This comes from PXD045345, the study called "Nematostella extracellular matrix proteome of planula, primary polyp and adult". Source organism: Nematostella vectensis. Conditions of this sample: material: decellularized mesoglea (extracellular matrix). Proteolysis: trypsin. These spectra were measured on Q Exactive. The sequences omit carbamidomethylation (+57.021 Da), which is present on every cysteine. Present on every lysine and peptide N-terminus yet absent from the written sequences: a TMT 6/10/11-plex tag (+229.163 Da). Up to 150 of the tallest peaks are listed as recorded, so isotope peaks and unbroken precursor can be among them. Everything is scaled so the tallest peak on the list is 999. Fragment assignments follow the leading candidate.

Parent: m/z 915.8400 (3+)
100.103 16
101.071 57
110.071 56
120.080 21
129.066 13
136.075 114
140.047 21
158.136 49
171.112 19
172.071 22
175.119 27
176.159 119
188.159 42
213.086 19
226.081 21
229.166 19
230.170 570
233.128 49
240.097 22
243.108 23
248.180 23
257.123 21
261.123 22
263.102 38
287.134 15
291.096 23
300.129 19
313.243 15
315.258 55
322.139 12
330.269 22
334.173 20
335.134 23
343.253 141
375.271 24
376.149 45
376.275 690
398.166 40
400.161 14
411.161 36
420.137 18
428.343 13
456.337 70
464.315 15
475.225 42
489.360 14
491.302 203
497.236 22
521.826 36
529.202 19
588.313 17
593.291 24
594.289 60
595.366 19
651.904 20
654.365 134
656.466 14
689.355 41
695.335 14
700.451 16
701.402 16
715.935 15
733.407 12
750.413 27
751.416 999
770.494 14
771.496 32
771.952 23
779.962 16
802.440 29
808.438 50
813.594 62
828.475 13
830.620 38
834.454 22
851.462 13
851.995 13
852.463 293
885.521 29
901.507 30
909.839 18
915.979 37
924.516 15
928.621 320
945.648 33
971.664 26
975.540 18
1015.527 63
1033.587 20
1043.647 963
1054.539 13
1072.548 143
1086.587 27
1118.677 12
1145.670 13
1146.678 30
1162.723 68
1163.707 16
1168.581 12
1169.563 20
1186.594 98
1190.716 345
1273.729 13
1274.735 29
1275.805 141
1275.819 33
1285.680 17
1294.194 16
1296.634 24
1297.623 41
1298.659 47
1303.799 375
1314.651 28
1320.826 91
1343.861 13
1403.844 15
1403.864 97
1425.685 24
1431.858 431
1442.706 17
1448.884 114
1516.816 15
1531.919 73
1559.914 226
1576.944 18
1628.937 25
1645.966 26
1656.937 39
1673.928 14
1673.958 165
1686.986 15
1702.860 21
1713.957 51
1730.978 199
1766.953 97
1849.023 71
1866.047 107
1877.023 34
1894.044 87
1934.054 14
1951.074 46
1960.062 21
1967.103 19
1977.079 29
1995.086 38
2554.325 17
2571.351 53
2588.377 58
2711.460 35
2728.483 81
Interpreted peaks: 376.28 = y1; 491.30 = y2; 654.37 = y3; 751.42 = y4; 852.46 = y5; 1015.53 = y6; 1072.55 = y7; 1186.59 = y8; 1314.65 = y9; 1442.71 = y10; 1702.86 = y12; 343.25 = b1; 456.34 = b2; 813.59 = b3; 928.62 = b4; 1043.65 = b5; 1190.72 = b6; 1303.80 = b7; 1431.86 = b8; 1559.91 = b9; 1673.96 = b10; 1730.98 = b11; 1894.04 = b12; 1995.09 = b13; 733.41 = y4-H2O; 834.45 = y5-H2O; 1054.54 = y7-H2O; 1168.58 = y8-H2O; 1169.56 = y8-NH3; 1296.63 = y9-H2O; 1297.62 = y9-NH3; 1425.69 = y10-NH3; 771.95 = b9-NH3²⁺; 1656.94 = b10-NH3; 828.48 = b10-H2O²⁺; 1713.96 = b11-NH3; 1877.02 = b12-NH3; 1977.08 = b13-H2O; 315.26 = a1; 428.34 = a2; 1162.72 = a6; 1275.81 = a7; 1403.86 = a8; 1531.92 = a9; 1645.97 = a10; 1866.05 = a12; 1967.10 = a13; 909.84 = p-H2O³⁺; 172.07 = internal NG; 233.13 = internal PY-CO; 243.11 = internal QN; 257.12 = internal QQ; 261.12 = internal PY; 263.10 = internal DF; 300.13 = internal QNG; 322.14 = internal GYT; 335.13 = internal NGY; 376.15 = internal PYD; 588.31 = internal KDD; 701.40 = internal IKDD; 101.07 = Imm-Q; 120.08 = Imm-F; 136.08 = Imm-Y; 230.17 = intact tag
Interpretation: LIKDDFLQQNGYTPYDK
ID confidence: 99%
Precursor error: -0.4 ppm
Explained intensity: 76%
Measured neutral mass: 2744.498 Da